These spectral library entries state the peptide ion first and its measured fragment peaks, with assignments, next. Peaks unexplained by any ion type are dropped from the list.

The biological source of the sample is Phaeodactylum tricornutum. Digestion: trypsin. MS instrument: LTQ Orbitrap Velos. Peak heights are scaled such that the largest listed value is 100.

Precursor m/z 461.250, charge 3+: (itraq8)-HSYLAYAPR
110.071|28.8 imm(H)
136.076|25.3 imm(Y)
175.119|16.8 y1
221.638|36.5 b1++
256.149|17.6 b2-H2O++
265.154|57.0 b2++
337.680|35.2 b3-H2O++
343.210|10.9 y3
346.685|62.6 b3++
403.228|42.7 b4++
438.746|21.1 b5++
442.271|15.2 b1
455.252|77.9 parent-H2O+++
506.272|50.9 y4
529.301|11.2 b2
577.309|100.0 y5
690.393|69.3 y6
692.363|10.6 b3
853.456|21.5 y7
940.489|29.4 y8
How sure: 0.90